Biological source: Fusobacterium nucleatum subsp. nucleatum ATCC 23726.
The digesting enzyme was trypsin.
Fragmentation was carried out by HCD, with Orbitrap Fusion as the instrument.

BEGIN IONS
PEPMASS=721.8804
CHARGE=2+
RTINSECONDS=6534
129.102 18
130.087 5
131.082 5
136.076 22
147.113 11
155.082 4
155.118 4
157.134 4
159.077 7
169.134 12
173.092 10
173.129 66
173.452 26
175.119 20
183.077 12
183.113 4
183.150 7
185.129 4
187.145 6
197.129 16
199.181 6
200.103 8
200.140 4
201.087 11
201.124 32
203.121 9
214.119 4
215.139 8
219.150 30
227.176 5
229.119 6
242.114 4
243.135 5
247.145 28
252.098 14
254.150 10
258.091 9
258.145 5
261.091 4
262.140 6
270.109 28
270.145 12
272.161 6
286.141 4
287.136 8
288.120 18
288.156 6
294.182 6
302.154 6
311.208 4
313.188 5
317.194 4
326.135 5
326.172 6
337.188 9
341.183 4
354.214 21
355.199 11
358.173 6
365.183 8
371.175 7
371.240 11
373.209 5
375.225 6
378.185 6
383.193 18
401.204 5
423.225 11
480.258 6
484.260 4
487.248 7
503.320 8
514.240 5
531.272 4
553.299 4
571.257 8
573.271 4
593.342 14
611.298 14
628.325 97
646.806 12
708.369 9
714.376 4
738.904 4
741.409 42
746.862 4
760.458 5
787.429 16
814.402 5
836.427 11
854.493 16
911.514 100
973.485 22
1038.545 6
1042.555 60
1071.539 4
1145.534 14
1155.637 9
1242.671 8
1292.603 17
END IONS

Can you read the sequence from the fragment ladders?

In neutral form, the 2+ precursor at m/z 721.8804 has a mass of 1441.746 Da.

y ladder, starting at 19.018 for water plus a proton, read from the C-terminus:
y1 175.119: +156.101 = R
y3 371.240: +196.121 = a gap consistent with P + V
y4 531.272: +160.032 = C(+57.02)
y5 628.325: +97.053 = P
y6 741.409: +113.084 = L/I
y7 854.493: +113.084 = L/I
y8 911.514: +57.021 = G
y9 1042.555: +131.041 = M
y10 1155.637: +113.082 = L/I
y11 1242.671: +87.034 = S
Gap from the last y ion to MH+: 200.08 = a gap consistent with A + E

b series, N-terminal end first, starting from the mass of a proton (1.007):
b2 201.087: +200.080 = a gap consistent with A + E
b3 288.120: +87.033 = S
b4 401.204: +113.084 = L/I

These steps get as far as <200.080>SLMGLLPC[Carbamidomethyl]<196.121>R, leaving the gaps open. L = Leu or Ile.

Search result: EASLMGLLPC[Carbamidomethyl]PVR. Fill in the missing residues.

EA accounts for the 200.080 gap (calc. 200.080).
PV accounts for the 196.121 gap (calc. 196.121).
Peptide mass: 1441.742 Da (calculated).

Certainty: confident
Ion assignments: 911.514 (y8) | 628.325 (y5) | 1042.555 (y9) | 741.409 (y6) | 270.109 (b3-18) | 354.214 (y3-17) | 175.119 (y1) | 288.120 (b3) | 383.193 (b4-18) | 197.129 (internal PV) | 854.493 (y7) | 611.298 (y5-17) | 183.077 (b2-18) | 169.134 (internal PV-28) | 201.087 (b2) | 371.240 (y3) | 254.150 (internal ASL-18) | 173.092 (a2) | 258.091 (internal PC[Carbamidomethyl]) | 1155.637 (y10) | 571.257 (b6-18) | 1242.671 (y11) | 159.077 (internal AS) | 371.175 (internal LPC[Carbamidomethyl]) | 302.154 (internal LMG) | 272.161 (internal ASL) | 199.181 (internal LL-28) | 227.176 (internal LL) | 373.209 (a4) | 131.082 (internal AS-28) | 401.204 (b4) | 484.260 (internal LLPC[Carbamidomethyl]) | 531.272 (y4)
Another precursor seems to contribute: SLSAQALSIFGDHQDIYAAR [z=3] - 201.124 (b2) | 288.156 (b3) | 317.194 (y3) | 480.258 (y4) | 593.342 (y5) | 708.369 (y6) | 836.427 (y7) | 973.485 (y8) | 1145.534 (y10) | 1292.603 (y11)